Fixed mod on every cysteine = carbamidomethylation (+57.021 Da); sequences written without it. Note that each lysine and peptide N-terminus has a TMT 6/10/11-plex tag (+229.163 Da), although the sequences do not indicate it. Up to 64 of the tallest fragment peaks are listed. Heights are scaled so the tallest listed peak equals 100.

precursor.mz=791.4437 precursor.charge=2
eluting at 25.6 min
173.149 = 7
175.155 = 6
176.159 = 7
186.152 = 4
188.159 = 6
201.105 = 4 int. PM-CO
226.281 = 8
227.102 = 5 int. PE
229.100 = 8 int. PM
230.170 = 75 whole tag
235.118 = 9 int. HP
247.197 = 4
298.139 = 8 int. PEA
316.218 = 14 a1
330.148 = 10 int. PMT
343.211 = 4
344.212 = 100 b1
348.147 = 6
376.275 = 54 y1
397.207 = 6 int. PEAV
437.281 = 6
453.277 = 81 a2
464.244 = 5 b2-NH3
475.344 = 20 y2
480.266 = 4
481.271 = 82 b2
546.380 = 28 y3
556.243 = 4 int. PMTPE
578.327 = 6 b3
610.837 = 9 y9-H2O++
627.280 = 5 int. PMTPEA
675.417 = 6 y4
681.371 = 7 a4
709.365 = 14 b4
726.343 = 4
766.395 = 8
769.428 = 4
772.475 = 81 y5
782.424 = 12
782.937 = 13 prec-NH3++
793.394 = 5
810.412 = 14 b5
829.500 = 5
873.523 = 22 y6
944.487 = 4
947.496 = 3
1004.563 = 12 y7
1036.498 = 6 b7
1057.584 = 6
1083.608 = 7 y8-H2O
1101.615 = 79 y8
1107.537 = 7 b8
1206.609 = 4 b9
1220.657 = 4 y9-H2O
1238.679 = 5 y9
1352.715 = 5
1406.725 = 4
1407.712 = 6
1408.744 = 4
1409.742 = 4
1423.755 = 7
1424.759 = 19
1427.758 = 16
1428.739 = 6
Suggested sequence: NHPMTPEAVK
Estimated confidence: firm
Alternative assignments: none
Molecular formula: C64[13C]8H118N16[15N]2O19S; Calculated mass: 1580.8750 Da; Precursor error: -1.4 ppm; Share of listed intensity explained: 82%; Cleavages seen: 9 of 9; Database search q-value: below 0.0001; Source protein: Peroxisomal multifunctional enzyme type 2 (HSD17B4, P51659); Protein positions: 261-270; Order not fixed by the main ion series: none

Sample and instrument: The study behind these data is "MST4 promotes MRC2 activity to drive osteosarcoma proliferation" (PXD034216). Sample: Homo sapiens. Conditions of this sample: strain: SaOS-2; material: osteosarcoma cells; tmt mix: MST4 overexpression and empty vector control, three replicates each. The proteins had been digested by trypsin. The measurements used Orbitrap Fusion as the mass spectrometer and HCD for fragmentation.